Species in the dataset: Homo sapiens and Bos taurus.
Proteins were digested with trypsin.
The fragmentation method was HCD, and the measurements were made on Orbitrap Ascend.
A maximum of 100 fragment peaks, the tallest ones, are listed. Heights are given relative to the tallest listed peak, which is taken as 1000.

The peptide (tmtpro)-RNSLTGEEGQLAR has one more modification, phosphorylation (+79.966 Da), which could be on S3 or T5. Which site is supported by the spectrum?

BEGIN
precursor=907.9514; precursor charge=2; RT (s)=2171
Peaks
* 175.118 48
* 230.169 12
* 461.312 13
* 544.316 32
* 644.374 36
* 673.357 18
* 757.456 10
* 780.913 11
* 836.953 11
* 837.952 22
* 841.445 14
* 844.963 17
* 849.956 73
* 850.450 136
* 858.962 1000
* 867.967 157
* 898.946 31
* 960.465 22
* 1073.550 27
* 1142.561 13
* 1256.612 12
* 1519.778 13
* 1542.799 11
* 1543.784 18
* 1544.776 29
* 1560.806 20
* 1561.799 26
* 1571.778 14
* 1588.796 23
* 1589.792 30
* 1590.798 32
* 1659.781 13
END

There is a fit between y9 at 960.465 and y10 at 1073.550 and S3, and none between y9 at 960.465 and y10 at 1073.550 and T5. The modified site is S3, giving (tmtpro)-RNS(ph)LTGEEGQLAR.

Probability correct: 0.99
Assigned peaks:
| m/z | ion |
|---|---|
| 858.962 | prec-98^2 |
| 175.118 | y1 |
| 644.374 | b3-98 |
| 544.316 | y5 |
| 898.946 | prec-18^2 |
| 1073.550 | y10 |
| 960.465 | y9 |
| 673.357 | y6 |
| 461.312 | b1 |
| 1256.612 | y12-98 |
| 1542.799 | b12-98 |
| 757.456 | b4-98 |